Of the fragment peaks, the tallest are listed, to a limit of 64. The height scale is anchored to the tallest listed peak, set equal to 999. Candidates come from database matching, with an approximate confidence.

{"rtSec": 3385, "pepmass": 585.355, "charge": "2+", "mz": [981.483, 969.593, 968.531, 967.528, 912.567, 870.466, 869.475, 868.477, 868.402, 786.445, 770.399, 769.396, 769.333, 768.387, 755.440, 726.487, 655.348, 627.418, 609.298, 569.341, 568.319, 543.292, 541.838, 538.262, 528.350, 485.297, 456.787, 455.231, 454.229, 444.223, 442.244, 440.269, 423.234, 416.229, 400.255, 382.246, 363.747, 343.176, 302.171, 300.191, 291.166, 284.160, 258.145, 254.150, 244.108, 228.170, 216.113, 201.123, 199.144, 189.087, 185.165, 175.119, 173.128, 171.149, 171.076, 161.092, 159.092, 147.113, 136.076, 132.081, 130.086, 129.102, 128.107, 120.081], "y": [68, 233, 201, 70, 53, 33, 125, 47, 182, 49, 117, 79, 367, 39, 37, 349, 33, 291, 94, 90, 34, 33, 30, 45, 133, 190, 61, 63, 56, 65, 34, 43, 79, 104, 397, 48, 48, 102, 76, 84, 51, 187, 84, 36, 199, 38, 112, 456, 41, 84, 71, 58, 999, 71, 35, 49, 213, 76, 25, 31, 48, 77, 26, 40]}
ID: SLGWVVKPGVK
Conf.: 99%
Modified residues: none | Molecular formula: C56H92N14O13 | Calculated mass: 1168.6968 Da | Explained intensity: 63% | Bonds covered: 8 of 10 | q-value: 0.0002 | Protein match: tRNA-splicing endonuclease subunit Sen2 (A0A0F7SVA7) | Residues: 285-295 | Species: Phaffia rhodozyma | Observed mass: 1168.695 Da
Peaks accounted for: y1 at 147.113 | y4 at 400.255 | y5 at 528.350 | y6 at 627.418 | y7 at 726.487 | y7++ at 363.747 | y8 at 912.567 | y8++ at 456.787 | y9 at 969.593 | y9++ at 485.297 | y10++ at 541.838 | b2 at 201.123 | b3 at 258.145 | b4 at 444.223 | b5 at 543.292 | y1-H2O at 129.102 | y1-NH3 at 130.086 | y2-H2O at 228.170 | y4-H2O at 382.246 | a2 at 173.128 | a4 at 416.229 | int(VV-CO) at 171.149 | int(VV) at 199.144 | int(GW-CO) at 216.113 | int(GW) at 244.108 | int(PGV) at 254.150 | int(GWV) at 343.176 | int(GWVV) at 442.244 | W immonium at 159.092
Another precursor seems to contribute: TSLVC[Carbamidomethyl]ADTFR, 2+, precursor 585.28. Ions: y1 at 175.119 | b2 at 189.087 | b3 at 302.171 | y3 at 423.234 | y4 at 538.262 | y5 at 609.298 | y6 at 769.333 | y7 at 868.402 | y8 at 981.483

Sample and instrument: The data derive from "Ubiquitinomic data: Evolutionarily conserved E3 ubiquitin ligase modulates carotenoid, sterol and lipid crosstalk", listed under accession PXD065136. The sample under study is from Phaffia rhodozyma. Sample details: strain: CBS 6938; material: cells; time: 12 h culture; extract: K-ε-GG ubiquitin remnant peptide enrichment. Protease used: trypsin. Acquired on Q Exactive HF-X with HCD.